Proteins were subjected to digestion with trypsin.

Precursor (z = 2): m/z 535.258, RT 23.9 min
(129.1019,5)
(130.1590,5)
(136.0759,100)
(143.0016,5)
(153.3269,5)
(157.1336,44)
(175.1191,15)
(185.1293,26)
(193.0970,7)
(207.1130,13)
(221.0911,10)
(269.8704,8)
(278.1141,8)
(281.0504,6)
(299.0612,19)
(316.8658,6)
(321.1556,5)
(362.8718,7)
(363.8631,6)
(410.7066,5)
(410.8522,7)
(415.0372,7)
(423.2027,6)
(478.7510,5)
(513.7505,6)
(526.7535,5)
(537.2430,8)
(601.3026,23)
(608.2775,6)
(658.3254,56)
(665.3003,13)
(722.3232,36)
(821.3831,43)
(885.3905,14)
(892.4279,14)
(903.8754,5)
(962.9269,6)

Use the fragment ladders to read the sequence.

The precursor appears at m/z 535.258 with charge 2+; its neutral mass is 1068.501 Da.

y ladder as read from the C-terminus, with water plus a proton (19.018) as the base:
y1 175.1191: +156.1013 = R
y3 423.2027: +248.0836 = tentatively M(+15.99) + T, order unknown
y4 537.2430: +114.0403 = N
y5 608.2775: +71.0345 = A
y6 665.3003: +57.0228 = G
y7 722.3232: +57.0229 = G
y8 885.3905: +163.0673 = Y
From the last y ion up to MH+: 184.12 = tentatively A + L/I, order unknown

Together the steps give <184.12>YGGAN<248.0836>R, with each open stretch written as its mass.

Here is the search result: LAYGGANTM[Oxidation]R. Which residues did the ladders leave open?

LA weighs 184.121, for the gap of 184.12.
TM[Oxidation] weighs 248.083, for the gap of 248.0836.
Its calculated mass is 1068.502 Da, and the precursor gives 1068.501.

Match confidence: 0.99
Ion assignments: y_1 at 175.1191, y_3 at 423.2027, y_4 at 537.2430, y_5 at 608.2775, y_6 at 665.3003, y_7 at 722.3232, y_8 at 885.3905, b_2 at 185.1293, y_6-CH4SO at 601.3026, y_7-CH4SO at 658.3254, y_9-CH4SO at 892.4279, a_2 at 157.1336, parent-NH3++ at 526.7535, internal YG-CO at 193.0970, internal YG at 221.0911, internal YGG at 278.1141, immonium Y at 136.0759